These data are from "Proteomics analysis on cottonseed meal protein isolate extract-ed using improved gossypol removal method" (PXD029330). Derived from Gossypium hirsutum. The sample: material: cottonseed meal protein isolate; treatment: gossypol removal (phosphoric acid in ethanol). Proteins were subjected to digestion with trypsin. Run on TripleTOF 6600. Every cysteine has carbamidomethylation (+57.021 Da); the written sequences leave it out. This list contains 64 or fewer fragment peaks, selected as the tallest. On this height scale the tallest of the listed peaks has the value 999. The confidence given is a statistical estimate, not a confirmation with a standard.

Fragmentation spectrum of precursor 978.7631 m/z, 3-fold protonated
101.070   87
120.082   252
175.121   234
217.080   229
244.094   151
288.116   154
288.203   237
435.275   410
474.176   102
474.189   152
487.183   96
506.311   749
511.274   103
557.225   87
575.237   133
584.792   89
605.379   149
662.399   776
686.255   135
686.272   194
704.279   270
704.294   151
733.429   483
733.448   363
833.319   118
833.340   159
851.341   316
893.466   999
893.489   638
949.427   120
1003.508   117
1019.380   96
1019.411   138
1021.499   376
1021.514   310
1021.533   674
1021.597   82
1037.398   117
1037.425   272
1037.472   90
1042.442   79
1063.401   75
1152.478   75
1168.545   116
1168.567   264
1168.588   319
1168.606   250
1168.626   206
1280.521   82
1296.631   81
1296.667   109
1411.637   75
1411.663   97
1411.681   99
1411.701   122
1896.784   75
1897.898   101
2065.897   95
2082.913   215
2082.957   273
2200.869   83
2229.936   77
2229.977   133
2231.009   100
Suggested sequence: SEAGETEFWDQNEDQFQCAGVAFLR
Match confidence: confident
Other possibilities: n/a
Chemical formula: C127H180N34O45S | Explained intensity: 62% | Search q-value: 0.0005 | Observed mass: 2933.267 Da
Peak identities:
y(1) +R 175.121
y(2) +L 288.203
y(3) +F 435.275
y(4) +A 506.311
y(5) +V 605.379
y(6) +G 662.399
y(7) +A 733.429
y(8) +C 893.466
y(9) +Q 1021.533
y(9)++ 511.274
y(10) +F 1168.588
y(10)++ 584.792
y(11) +Q 1296.667
y(12) +D 1411.681
y(16)++ 949.427
y(18) +FW 2231.009
b(2) +SE 217.080
b(3) +A 288.116
b(5) +GE 474.189
b(6) +T 575.237
b(7) +E 704.279
b(8) +F 851.341
b(9) +W 1037.425
b(11) +DQ 1280.521
y(17)-H2O 2065.897
b(6)-H2O 557.225
b(7)-H2O 686.255
b(8)-H2O 833.340
b(9)-H2O 1019.411
DQ internal 244.094
DQNE internal 487.183
Q immonium 101.070
F immonium 120.082